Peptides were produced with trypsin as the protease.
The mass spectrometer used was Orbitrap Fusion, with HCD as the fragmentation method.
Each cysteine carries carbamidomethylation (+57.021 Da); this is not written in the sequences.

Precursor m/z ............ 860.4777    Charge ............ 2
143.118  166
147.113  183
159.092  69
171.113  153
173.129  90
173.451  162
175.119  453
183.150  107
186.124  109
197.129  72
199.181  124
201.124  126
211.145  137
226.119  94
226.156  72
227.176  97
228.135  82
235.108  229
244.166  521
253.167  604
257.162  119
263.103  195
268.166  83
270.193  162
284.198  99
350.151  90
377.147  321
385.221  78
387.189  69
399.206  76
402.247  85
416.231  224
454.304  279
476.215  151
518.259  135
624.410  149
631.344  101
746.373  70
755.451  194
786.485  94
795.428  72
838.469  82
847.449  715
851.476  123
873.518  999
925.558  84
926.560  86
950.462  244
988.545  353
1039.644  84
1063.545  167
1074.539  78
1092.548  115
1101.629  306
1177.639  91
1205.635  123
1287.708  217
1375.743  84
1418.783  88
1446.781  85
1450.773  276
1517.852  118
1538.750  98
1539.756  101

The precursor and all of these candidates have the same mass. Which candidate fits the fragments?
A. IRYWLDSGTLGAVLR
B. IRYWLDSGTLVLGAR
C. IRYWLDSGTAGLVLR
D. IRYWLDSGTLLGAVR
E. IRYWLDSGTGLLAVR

IRYWLDSGTLLGAVR, option D.

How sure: high
Peak identities: 175.119 (y1), 402.247 (y4), 786.485 (y8), 873.518 (y9), 988.545 (y10), 1101.629 (y11), 1287.708 (y12), 1450.773 (y13), 270.193 (b2), 847.449 (b6), 1092.548 (b9), 1205.635 (b10), 1375.743 (b12), 1446.781 (b13), 257.162 (y2-NH3), 385.221 (y4-NH3), 795.428 (y14-NH3²⁺), 253.167 (b2-NH3), 416.231 (b3-NH3), 1074.539 (b9-H2O), 1177.639 (a10), 1418.783 (a13), 851.476 (precursor-H2O²⁺), 143.118 (internal-LG-CO), 171.113 (internal-LG), 199.181 (internal-LL-CO), 227.176 (internal-LL), 228.135 (internal-GAV), 284.198 (internal-LLG), 350.151 (internal-YW), 159.092 (imm(W))